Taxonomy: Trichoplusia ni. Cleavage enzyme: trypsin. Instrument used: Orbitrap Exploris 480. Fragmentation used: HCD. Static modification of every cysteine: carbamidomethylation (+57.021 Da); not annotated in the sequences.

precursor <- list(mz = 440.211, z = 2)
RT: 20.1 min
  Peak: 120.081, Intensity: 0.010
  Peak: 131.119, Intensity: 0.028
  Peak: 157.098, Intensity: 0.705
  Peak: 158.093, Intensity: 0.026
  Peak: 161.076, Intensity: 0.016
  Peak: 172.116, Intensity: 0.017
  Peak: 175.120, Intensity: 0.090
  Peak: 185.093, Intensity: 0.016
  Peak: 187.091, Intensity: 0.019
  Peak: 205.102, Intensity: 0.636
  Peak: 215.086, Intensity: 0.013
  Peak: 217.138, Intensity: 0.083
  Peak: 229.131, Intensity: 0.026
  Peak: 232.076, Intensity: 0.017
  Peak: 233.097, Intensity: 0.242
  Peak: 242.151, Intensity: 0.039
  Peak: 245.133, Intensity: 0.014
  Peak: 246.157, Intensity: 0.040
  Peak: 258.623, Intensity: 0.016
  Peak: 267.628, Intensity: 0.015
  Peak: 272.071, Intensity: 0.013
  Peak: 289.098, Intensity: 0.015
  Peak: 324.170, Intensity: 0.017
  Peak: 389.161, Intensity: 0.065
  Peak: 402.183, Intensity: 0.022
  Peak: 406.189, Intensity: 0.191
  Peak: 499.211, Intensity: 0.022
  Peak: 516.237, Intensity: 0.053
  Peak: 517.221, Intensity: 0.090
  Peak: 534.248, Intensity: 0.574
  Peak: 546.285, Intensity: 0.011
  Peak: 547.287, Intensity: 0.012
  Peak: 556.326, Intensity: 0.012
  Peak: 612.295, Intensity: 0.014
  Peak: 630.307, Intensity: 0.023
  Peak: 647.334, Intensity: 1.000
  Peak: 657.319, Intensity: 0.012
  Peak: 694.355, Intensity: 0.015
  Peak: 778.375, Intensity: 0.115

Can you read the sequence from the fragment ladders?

Precursor record: m/z 440.211 | charge 2+ | neutral mass 878.407 Da.

For the y series, read from the C-terminus and start from water plus a proton (19.018):
y1 175.120: +156.102 = R
y2 246.157: +71.037 = A
y3 406.189: +160.032 = C(+57.02)
y4 534.248: +128.059 = Q
y5 647.334: +113.086 = L/I
y6 778.375: +131.041 = M
From the last y ion up to MH+: 101.04 = T

Record: peptide TMIQCAR, matched; mass 878.410 Da, calculated. The steps do not tell L from I, so the letters chosen there are not shown by the ladders.

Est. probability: 0.99
Fragment matches:
y1 175.120
y2 246.157
y3 406.189
y4 534.248
y4++ 267.628
y5 647.334
y5++ 324.170
y6 778.375
b2 233.097
y1-NH3 158.093
y2-NH3 229.131
y3-NH3 389.161
y4-H2O 516.237
y4-NH3 517.221
y5-NH3 630.307
b2-H2O 215.086
a2 205.102
MI-CO internal 217.138
CA internal 232.076
IQ internal 242.151
MI internal 245.133
QC internal 289.098
IQC internal 402.183